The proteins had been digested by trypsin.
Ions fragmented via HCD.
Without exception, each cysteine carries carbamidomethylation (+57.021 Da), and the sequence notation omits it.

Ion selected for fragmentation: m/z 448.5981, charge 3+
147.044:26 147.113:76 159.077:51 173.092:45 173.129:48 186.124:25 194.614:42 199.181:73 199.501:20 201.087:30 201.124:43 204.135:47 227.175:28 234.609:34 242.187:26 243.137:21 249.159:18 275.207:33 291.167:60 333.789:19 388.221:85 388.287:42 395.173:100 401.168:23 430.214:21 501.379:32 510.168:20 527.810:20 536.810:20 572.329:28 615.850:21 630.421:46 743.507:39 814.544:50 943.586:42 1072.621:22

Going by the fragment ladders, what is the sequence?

A precursor at m/z 448.5981 with charge 3+ means a neutral mass of 1342.772 Da.

y ions in order from the C-terminus, measured from water plus a proton (19.018):
y1 147.113: +128.095 = K
y2 275.207: +128.094 = K
y3 388.287: +113.080 = L/I
y4 501.379: +113.092 = L/I
y5 630.421: +129.042 = E
y6 743.507: +113.086 = L/I
y7 814.544: +71.037 = A
y8 943.586: +129.042 = E
y9 1072.621: +129.035 = E
What remains between the final y ion and the whole peptide (MH+)? 271.16 = a gap (residues unknown)

Reading, N- to C-terminus: (271.16 Da)EEALELLKK (unresolved stretches are given as masses). L stands for leucine or isoleucine, which have the same mass.

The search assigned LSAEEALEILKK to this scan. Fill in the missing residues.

- LSA: calculated 271.153, observed 271.16
The peptide's calculated mass is 1342.771 Da.

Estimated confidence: 0.99
Peak identities:
ion	m/z
y1	147.113
int IL-CO	199.181
int SA	159.077
y7	814.544
a2	173.129
y5	630.421
int AE-CO	173.092
b2	201.124
y8	943.586
y3	388.287
y6	743.507
y2	275.207
y4	501.379
int AE	201.087
int IL	227.175
y10++	572.329
int LK	242.187
int AEEA	401.168
y9	1072.621
int LE	243.137
y11++	615.850
y9-H2O++	527.810
y9++	536.810